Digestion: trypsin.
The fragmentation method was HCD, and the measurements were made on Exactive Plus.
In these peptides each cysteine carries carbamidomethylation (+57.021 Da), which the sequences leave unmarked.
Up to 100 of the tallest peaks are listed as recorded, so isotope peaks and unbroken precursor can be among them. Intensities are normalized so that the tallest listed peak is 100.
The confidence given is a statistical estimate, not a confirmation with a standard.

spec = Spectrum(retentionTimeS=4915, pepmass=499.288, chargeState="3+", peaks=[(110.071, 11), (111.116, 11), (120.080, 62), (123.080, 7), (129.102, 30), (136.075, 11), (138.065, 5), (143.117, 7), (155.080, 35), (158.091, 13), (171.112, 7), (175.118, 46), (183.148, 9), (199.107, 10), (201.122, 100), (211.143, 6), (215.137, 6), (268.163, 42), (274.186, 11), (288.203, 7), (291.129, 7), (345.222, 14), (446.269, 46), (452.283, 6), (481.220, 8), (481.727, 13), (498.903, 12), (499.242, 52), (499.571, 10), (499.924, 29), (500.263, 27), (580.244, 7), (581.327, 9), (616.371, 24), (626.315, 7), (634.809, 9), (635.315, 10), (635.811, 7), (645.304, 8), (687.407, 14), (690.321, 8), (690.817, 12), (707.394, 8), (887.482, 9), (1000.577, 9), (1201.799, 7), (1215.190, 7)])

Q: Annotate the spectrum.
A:
| m/z | ion |
|---|---|
| 175.118 | y1+ |
| 288.203 | y2+ |
| 345.222 | y3+ |
| 446.269 | y4+ |
| 616.371 | y6+ |
| 687.407 | y7+ |
| 887.482 | y9+ |
| 1000.577 | y10+ |
| 158.091 | y1-NH3+ |
| 201.122 | a2+ |
| 143.117 | int(GL-CO) |
| 155.080 | int(PG) |
| 171.112 | int(GL) |
| 183.148 | int(IP-CO) |
| 211.143 | int(IP) |
| 215.137 | int(LT) |
| 268.163 | int(IPG) |
| 452.283 | int(PGLLA) |
| 581.327 | int(PGLLAE) |

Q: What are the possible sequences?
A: DIPGLLAEAGLTGLR, 99%

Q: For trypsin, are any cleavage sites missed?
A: No site was missed.

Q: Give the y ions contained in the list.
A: y1, y2, y3, y4, y6, y7, y9 and y10.

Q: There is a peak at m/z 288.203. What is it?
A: The peak at m/z 288.203 is y2+: the last 2 residues (LR), charge 1+.

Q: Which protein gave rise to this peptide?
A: Peptidase M24 (Moth_1813, Q2RHH6), residues 83 to 97 (shared; other genes: 1).